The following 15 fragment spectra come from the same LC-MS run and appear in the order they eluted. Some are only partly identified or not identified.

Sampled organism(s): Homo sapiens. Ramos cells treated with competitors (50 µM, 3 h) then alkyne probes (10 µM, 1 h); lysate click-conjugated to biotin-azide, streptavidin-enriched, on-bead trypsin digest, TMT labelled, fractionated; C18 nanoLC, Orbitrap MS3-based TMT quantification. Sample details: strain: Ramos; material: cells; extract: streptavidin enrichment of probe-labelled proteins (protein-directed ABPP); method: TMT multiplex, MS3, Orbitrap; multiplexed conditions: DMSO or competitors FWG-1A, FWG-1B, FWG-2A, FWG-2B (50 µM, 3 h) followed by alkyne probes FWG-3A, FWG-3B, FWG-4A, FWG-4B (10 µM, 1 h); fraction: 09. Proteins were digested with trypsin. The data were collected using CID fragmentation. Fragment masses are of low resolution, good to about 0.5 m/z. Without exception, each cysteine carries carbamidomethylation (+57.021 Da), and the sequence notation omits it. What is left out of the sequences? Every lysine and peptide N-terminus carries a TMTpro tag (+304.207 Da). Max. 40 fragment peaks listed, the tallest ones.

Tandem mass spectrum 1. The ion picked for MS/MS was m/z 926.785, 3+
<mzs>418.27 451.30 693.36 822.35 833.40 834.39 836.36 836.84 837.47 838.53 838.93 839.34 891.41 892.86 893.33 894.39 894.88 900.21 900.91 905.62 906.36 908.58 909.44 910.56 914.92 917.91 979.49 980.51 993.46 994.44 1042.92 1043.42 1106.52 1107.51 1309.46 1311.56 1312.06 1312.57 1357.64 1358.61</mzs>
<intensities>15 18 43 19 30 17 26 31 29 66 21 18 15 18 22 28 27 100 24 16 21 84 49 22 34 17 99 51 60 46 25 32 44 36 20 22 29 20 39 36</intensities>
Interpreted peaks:
900.21 y18^2+
979.49 b7
908.58 b6
993.46 y9
980.51 b7 13C
909.44 b6 13C
994.44 y9 13C
1106.52 y10
693.36 b3
1357.64 y13
1107.51 y10 13C
1358.61 y13 13C
1043.42 y22^2+
836.84 b15^2+
833.40 y8
837.47 b5
893.33 b16^2+
834.39 y8 13C
418.27 b1
Sequence: LCDGSAAPASSVGGHLCGTLAGCVR as its M+1 isotope, fairly confident
Theoretical neutral mass: 2776.3379 Da; Share of listed intensity explained: 63%; Protein match: Integrator complex assembly factor BRAT1 (BRAT1, Q6PJG6); Position in protein: 400-424

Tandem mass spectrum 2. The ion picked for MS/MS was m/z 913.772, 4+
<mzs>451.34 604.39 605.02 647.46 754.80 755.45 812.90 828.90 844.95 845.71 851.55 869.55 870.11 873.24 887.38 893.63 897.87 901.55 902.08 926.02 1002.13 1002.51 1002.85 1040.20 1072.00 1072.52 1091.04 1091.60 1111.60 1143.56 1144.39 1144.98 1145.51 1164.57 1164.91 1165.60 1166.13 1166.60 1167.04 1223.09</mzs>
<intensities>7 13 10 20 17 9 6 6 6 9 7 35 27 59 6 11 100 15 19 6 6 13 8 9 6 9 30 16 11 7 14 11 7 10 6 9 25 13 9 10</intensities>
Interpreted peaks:
647.46 y3
901.55 b10^2+
604.39 y5^2+
1002.51 b17^3+
1223.09 b15^2+
1072.52 b13^2+
451.34 y1
844.95 b9^2+
Sequence: IKPHLM(ox)SQELPEDWDKQPVK as its M+1 isotope, fairly confident
Theoretical neutral mass: 3650.0648 Da; Share of listed intensity explained: 15%; Protein match: Protein disulfide-isomerase (P4HB, P07237); Position in protein: 351-370

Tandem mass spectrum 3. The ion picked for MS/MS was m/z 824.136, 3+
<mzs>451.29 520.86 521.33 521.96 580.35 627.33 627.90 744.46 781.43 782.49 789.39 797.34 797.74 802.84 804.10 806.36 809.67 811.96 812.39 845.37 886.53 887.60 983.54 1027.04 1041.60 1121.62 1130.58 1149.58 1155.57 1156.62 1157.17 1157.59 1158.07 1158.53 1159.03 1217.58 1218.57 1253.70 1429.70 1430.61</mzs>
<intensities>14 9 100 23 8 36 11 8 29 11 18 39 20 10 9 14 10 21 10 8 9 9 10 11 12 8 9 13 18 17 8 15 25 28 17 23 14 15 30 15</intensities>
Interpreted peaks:
521.33 y4^2+
627.33 y6^2+
1429.70 b10
781.43 b4
1217.58 b8
1156.62 y5
1253.70 y6
1430.61 b10 13C
1218.57 b8 13C
451.29 y1
1041.60 y4
1027.04 y13^2+
782.49 b4 13C
983.54 b6
1130.58 b7
744.46 y8^2+
845.37 y10^2+
Sequence: LTFDTTFSPN(deam)TGKK, confident
Theoretical neutral mass: 2469.3937 Da; Share of listed intensity explained: 50%; Protein match: Non-selective voltage-gated ion channel VDAC2 (VDAC2, P45880); Position in protein: 108-121

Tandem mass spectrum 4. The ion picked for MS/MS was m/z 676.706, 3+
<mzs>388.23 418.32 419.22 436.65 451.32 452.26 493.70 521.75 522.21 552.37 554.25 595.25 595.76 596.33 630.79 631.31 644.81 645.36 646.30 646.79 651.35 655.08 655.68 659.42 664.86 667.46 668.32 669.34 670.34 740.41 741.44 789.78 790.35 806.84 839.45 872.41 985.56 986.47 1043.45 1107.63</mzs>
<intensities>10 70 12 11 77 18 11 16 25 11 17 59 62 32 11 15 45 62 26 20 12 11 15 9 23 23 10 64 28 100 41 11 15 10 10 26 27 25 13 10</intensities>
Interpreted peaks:
740.41 y3
451.32 y1
418.32 b1
669.34 y2
595.76 b9^2+
644.81 b10^2+
741.44 y3 13C
670.34 y2 13C
985.56 b7
872.41 b6
986.47 y5
452.26 y1 13C
554.25 b3-18
521.75 b8^2+
1043.45 y6
419.22 b1 13C
651.35 y2-18
493.70 b7^2+ or y5^2+
436.65 b6^2+
839.45 y4
Sequence: LPGGNEIGM(ox)VAW(diox)K, fairly confident
Theoretical neutral mass: 2027.1007 Da; Share of listed intensity explained: 63%; Protein match: Acetyl-CoA carboxylase 1 (ACACA, Q13085); Position in protein: 1651-1663

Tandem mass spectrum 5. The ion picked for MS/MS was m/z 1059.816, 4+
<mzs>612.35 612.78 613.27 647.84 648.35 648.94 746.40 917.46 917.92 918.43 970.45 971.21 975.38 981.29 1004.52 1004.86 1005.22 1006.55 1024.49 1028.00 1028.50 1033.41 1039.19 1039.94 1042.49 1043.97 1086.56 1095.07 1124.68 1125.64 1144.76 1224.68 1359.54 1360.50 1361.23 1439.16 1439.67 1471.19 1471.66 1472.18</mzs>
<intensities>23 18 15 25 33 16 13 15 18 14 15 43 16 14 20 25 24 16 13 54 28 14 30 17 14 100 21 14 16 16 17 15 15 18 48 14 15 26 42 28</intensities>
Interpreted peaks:
1028.00 b17-18^2+ or b17-17^2+
648.35 b10^2+
1471.19 y22^2+
1004.86 y23^3+
612.35 b9^2+
1086.56 b8
1124.68 y5
970.45 y3 or b7-17
746.40 b4
Sequence: LLSQSGPVHAPVFTM(ox)SVDVDGTTYEASGPSKK as its M+2 isotope, fairly confident
Theoretical neutral mass: 4233.2449 Da; Share of listed intensity explained: 24%; Protein match: Spermatid perinuclear RNA-binding protein (STRBP, Q96SI9); Position in protein: 406-437

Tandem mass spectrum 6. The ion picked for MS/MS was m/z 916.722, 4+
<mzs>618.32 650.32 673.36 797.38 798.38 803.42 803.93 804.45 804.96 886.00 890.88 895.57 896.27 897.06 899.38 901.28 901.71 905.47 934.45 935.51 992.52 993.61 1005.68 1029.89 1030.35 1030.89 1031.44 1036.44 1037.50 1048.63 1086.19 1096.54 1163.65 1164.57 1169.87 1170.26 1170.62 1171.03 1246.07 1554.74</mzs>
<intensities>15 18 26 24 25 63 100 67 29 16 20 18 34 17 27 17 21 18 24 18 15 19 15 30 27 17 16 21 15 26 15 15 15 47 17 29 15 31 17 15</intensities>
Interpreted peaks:
803.93 b9^2+
1029.89 y16^2+
673.36 b4
797.38 y6
934.45 y7
650.32 y5
1246.07 y17^2+
901.28 y14^2+
1163.65 y9
Sequence: DGPVCLQVKPCTPEFYQTHFQLAYR as its M+1 isotope, fairly confident
Theoretical neutral mass: 3661.8671 Da; Share of listed intensity explained: 27%; Protein match: Caspase-2 (CASP2, P42575); Position in protein: 169-193

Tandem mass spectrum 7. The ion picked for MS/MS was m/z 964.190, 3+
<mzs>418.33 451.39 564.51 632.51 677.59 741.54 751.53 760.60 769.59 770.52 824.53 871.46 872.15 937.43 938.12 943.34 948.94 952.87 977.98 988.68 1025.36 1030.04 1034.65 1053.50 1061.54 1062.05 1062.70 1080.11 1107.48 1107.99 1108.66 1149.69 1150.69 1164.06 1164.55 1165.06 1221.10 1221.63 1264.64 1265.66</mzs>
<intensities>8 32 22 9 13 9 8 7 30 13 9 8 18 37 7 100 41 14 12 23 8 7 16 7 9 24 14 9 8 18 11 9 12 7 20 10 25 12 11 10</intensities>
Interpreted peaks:
451.39 y1
769.59 b4
1221.10 b19^2+
564.51 y2
1164.55 b18^2+
1107.99 b17^2+
677.59 y3
770.52 b4 13C
977.98 b15^2+
1264.64 y8
1265.66 y8 13C
1149.69 y7
1061.54 y16^2+
741.54 a4
632.51 b3
824.53 y4
418.33 b1
751.53 b4-18
871.46 b13^2+
Sequence: IITHPNFNGNTLDN(-nh3)DIM(ox)LIK, leaning

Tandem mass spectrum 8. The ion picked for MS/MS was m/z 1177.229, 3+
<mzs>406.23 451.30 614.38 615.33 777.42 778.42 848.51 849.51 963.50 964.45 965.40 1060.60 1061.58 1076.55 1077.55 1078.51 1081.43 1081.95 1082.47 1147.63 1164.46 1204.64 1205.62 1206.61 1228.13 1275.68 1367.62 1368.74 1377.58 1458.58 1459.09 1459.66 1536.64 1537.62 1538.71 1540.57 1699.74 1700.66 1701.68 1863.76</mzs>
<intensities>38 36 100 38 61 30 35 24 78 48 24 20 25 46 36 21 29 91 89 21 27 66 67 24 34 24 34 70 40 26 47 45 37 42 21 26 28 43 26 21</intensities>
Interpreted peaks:
614.38 y2
1081.95 b16^2+
963.50 y5
1204.64 y8
777.42 y3
964.45 y5 13C
1076.55 y6
1537.62 b11 13C
615.33 y2 13C
406.23 b1
1536.64 b11
451.30 y1
1077.55 y6 13C
848.51 y4
1367.62 y9
778.42 y3 13C
1699.74 b12
1164.46 b7
1458.58 b23^2+
849.51 y4 13C
1147.63 y7
Sequence: TPYTM(ox)SYGDSLYYNNAYGALDAYYK as its M+1 isotope, fairly confident; alternatively TPYTM(ox)SYGDSLYYN(deam)NAYGALDAYYK, doubtful; alternatively TPYTM(ox)SYGDSLYYNN(deam)AYGALDAYYK, doubtful
Theoretical neutral mass: 3527.6728 Da; Share of listed intensity explained: 57%; Protein match: RNA-binding protein 4 (RBM4, Q9BWF3); Position in protein: 199-223

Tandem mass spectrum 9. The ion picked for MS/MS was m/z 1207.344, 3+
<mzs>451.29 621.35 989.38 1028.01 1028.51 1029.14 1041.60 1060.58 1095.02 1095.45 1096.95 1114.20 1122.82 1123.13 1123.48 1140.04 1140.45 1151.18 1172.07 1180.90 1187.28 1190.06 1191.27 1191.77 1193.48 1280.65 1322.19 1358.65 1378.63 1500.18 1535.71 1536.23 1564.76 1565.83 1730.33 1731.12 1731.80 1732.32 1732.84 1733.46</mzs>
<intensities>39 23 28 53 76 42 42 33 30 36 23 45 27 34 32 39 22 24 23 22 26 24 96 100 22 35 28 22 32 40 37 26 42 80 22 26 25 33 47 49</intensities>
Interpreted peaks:
1028.51 b13^2+
1564.76 y12
1500.18 b22^2+
451.29 y1
1535.71 b23^2+
1280.65 b9
1060.58 b7
1378.63 b19^2+
1322.19 b18^2+
1190.06 y17-17^2+ or y17-18^2+
621.35 y3
Sequence: SLQENIAYGLTQKPTMEEITAAAVK as its M+1 isotope, tentative; alternatively SLQENIAYGLTQ(deam)KPTMEEITAAAVK, doubtful
Protein match: Antigen peptide transporter 1 (TAP1, Q03518); Position in protein: 594-618

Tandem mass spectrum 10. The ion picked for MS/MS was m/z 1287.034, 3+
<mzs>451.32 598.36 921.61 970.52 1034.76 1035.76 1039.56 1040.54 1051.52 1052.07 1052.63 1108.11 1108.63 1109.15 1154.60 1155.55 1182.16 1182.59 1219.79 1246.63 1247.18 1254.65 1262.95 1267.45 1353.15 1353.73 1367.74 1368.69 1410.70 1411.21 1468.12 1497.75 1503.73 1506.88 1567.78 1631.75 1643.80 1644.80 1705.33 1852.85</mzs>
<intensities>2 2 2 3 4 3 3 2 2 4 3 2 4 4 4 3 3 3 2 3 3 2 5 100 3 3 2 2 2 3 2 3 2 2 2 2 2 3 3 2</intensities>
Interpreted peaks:
1034.76 b4
1108.63 b15^2+
1052.07 b14^2+
1154.60 y7
1155.55 y7 13C
970.52 b13^2+
1246.63 b17^2+
1035.76 b4 13C
1182.16 b16^2+
1039.56 y6
1353.15 b19^2+
1368.69 y9 13C
1367.74 y9
1040.54 y6 13C
1643.80 y11
598.36 y2
921.61 b3
451.32 y1
Sequence: ALKLPSTGEGTQ(deam)FYLFENVDNAQQFK, doubtful; alternatively ALKLPSTGEGTQFYLFEN(deam)VDNAQQFK, doubtful; alternatively ALKLPSTGEGTQFYLFENVDN(deam)AQQFK, doubtful; alternatively ALKLPSTGEGTQFYLFENVDNAQQFK as its M+1 isotope, doubtful
Protein match: Heme oxygenase 2 (HMOX2, P30519); Position in protein: 174-199

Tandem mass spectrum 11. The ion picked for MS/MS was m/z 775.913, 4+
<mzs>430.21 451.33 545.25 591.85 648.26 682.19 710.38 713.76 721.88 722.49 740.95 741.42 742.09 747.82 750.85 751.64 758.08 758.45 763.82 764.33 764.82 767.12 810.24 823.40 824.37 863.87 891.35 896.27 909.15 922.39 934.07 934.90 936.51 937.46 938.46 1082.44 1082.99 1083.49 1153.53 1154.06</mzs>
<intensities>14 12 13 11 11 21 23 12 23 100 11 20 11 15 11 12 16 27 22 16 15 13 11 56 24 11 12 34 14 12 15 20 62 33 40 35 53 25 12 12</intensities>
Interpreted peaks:
722.49 y19^3+
936.51 b5
823.40 b4
1082.99 y19^2+
896.27 y16^2+
937.46 b5 13C
824.37 b4 13C
710.38 b3
763.82 y14^2+
682.19 y6
430.21 y4
545.25 y5
713.76 y13^2+
922.39 b13^2+
Sequence: EEFLIPIYHQVAVQFADLHDTPGR as its M+1 isotope, fairly confident
Theoretical neutral mass: 3098.6150 Da; Share of listed intensity explained: 53%; Protein match: Acetyl-CoA carboxylase 1 (ACACA, Q13085); Position in protein: 2172-2195

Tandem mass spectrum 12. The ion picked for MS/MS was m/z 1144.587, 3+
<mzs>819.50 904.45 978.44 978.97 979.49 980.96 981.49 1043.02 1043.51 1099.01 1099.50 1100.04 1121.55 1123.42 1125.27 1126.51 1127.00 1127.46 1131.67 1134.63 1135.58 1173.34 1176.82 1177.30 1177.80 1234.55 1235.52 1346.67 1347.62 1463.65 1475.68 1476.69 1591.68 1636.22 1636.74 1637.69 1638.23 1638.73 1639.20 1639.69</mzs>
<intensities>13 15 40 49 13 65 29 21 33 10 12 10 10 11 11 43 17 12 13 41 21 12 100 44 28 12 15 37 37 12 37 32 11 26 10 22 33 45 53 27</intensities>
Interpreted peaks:
978.97 b12^2+
1134.63 y9
1475.68 y12
1346.67 y11
1347.62 y11 13C
1043.51 b13^2+
1476.69 y12 13C
1135.58 y9 13C
904.45 b5
819.50 y7
1234.55 b8
1463.65 b20^2+
1099.50 y16^2+
1121.55 b7
Sequence: SYSYVCGISSKDEPDWESLIFLAR as its M+1 isotope, fairly confident
Theoretical neutral mass: 3429.7412 Da; Share of listed intensity explained: 33%; Protein match: GMP synthase [glutamine-hydrolyzing] (GMPS, P49915); Position in protein: 525-548

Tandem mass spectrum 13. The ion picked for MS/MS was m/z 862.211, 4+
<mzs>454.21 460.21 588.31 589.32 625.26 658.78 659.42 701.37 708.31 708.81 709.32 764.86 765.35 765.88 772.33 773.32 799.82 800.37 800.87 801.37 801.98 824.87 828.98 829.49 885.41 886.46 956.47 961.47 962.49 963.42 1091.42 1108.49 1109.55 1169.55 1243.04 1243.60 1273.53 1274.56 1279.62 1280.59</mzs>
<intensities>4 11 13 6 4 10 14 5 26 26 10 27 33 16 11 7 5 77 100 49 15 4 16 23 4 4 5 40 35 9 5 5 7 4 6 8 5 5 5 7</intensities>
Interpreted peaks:
800.87 b12^2+
961.47 y7
765.35 b11^2+
708.81 b10^2+
588.31 y4
460.21 y3
658.78 b9^2+
589.32 y4 13C
1108.49 y8
701.37 y5
1279.62 y10
Sequence: SVHPYEVAEVIALPVEQGNFPYLQWVR as its M+1 isotope, fairly confident
Theoretical neutral mass: 3443.8203 Da; Share of listed intensity explained: 38%; Protein match: Protein CutA (CUTA, O60888); Position in protein: 139-165

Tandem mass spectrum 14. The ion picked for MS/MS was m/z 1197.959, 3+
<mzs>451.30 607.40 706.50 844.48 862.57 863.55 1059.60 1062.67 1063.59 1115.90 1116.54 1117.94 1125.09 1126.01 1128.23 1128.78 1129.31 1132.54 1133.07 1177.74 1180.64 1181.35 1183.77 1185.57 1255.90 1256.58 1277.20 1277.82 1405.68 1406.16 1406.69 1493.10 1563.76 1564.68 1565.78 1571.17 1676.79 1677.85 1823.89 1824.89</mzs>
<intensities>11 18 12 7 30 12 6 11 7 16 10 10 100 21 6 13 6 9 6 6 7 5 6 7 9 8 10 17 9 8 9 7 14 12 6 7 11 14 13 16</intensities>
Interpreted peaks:
862.57 y6
607.40 y3
1824.89 b14 13C
1563.76 b12
1677.85 b13 13C
1128.78 y19^2+
1823.89 b14
706.50 y4
863.55 y6 13C
1564.68 b12 13C
1062.67 y8
1676.79 b13
451.30 y1
1571.17 b28^2+
1063.59 y8 13C
844.48 b6
1059.60 b8
Sequence: ASPGNLSQFEDILFGNNDM(ox)SASIGVVGVK as its M+1 isotope, fairly confident
Theoretical neutral mass: 3589.8583 Da; Share of listed intensity explained: 42%; Protein match: DNA mismatch repair protein Msh2 (MSH2, P43246); Position in protein: 123-151

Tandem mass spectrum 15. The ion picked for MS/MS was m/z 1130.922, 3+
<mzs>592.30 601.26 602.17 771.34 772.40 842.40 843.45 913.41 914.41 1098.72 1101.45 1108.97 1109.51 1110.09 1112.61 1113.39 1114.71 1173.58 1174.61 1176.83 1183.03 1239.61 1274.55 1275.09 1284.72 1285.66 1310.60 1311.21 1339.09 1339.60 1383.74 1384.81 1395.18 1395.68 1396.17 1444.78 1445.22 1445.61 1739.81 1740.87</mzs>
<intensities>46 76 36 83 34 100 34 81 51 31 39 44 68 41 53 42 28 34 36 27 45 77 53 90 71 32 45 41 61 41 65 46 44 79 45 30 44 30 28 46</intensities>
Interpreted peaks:
842.40 y8
1275.09 b21^2+
771.34 y7
913.41 y9
1395.68 b24^2+
1239.61 b20^2+
601.26 y5
1284.72 b10
1109.51 b18^2+
1383.74 b11
1339.09 b23^2+
914.41 y9 13C
1384.81 b11 13C
592.30 b3
1310.60 b22^2+
1183.03 b19^2+
1445.22 b25^2+
602.17 y5 13C
1173.58 y11
772.40 y7 13C
843.45 y8 13C
1285.66 b10 13C
1739.81 b14
Sequence: ASEPGLAQLLVDQIYENAM(ox)IAAGLVDDPR as its M+1 isotope, leaning; alternatively ASEPGLAQLLVDQIYEN(deam)AM(ox)IAAGLVDDPR, doubtful